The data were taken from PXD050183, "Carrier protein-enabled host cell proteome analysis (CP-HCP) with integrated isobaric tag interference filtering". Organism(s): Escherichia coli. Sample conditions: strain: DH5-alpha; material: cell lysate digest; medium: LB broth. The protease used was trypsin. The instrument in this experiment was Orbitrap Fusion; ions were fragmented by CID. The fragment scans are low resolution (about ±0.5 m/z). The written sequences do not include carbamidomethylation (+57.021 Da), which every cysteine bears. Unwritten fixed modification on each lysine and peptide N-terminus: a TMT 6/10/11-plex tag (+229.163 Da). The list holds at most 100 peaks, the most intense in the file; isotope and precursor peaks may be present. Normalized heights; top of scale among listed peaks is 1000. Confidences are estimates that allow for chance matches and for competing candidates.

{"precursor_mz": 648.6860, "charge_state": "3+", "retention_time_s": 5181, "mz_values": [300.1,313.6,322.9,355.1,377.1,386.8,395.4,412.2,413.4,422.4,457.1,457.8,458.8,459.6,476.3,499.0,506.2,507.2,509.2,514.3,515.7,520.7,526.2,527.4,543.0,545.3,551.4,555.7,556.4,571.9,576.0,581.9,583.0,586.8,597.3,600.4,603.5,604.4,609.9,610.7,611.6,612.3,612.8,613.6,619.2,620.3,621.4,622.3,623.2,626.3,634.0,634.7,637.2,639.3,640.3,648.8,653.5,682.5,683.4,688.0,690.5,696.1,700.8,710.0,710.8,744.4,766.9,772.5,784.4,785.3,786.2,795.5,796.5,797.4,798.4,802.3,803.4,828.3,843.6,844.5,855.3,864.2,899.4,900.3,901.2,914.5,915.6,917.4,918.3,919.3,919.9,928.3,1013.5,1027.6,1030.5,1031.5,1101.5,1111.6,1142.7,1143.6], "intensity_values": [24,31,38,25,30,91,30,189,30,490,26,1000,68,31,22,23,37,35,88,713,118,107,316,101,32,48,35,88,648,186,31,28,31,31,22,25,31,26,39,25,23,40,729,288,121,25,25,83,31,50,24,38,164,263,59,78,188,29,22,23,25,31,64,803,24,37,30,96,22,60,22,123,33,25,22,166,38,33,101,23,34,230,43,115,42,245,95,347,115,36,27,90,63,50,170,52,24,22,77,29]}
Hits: {"ITTVQAAIDYINGHQA": "secure"}
Calculated monoisotopic mass: 1943.0315 Da | Error: +2.4 ppm | Intensity explained: 65% | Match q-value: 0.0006 | Organism: Escherichia coli | Neutral mass: 1943.036 Da
Peak labels:
- 355.1: y3
- 386.8: b5^2+
- 412.2: y4
- 413.4: y4 isotope
- 422.4: b6^2+
- 457.8: b7^2+
- 509.2: y5-NH3
- 514.3: b8^2+
- 515.7: y9^2+
- 526.2: y5
- 527.4: y5 isotope
- 545.3: b3
- 571.9: b9^2+
- 586.8: y11^2+
- 622.3: y6-NH3
- 623.2: y6-NH3 isotope
- 639.3: y6
- 640.3: y6 isotope
- 653.5: b10^2+
- 710.0: b11^2+
- 772.5: b5
- 785.3: y7-NH3
- 786.2: y7-NH3 isotope
- 795.5: b13^2+
- 802.3: y7
- 803.4: y7 isotope
- 843.6: b6
- 844.5: b6 isotope
- 864.2: b14^2+
- 900.3: y8-NH3
- 901.2: y8-NH3 isotope
- 914.5: b7
- 915.6: b7 isotope
- 917.4: y8
- 918.3: y8 isotope
- 928.3: b15^2+
- 1027.6: b8
- 1030.5: y9
- 1031.5: y9 isotope
- 1101.5: y10
- 1142.7: b9
- 1143.6: b9 isotope